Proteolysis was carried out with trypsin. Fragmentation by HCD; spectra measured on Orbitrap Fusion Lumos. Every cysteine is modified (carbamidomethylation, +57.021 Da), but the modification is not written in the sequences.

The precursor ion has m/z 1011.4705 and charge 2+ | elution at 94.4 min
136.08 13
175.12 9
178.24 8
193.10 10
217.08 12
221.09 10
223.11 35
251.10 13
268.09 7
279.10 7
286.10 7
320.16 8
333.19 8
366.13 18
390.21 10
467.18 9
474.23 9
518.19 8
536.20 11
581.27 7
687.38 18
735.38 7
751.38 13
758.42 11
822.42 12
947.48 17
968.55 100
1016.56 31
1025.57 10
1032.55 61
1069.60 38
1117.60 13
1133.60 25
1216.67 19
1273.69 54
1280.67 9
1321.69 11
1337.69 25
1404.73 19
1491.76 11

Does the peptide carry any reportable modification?
Yes. Present: oxidation on M16.

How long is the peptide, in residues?
19 residues long.

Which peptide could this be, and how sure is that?
1. SYDTSMGFTPLAGLTM[Oxidation]GTR (0.99)

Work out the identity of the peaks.
immonium Y at 136.08, y1 at 175.12, a2 at 223.11, b2 at 251.10, y3 at 333.19, b3 at 366.13, b4 at 467.18, b5-H2O at 536.20, y5 at 581.27, y7-CH4SO at 687.38, y7 at 751.38, y8-CH4SO at 758.42, y8 at 822.42, y10-CH4SO at 968.55, y10 at 1032.55, y11-CH4SO at 1069.60, y11 at 1133.60, y12-CH4SO at 1216.67, y13-CH4SO at 1273.69, y12 at 1280.67, y13 at 1337.69, y14-CH4SO at 1404.73, y15-CH4SO at 1491.76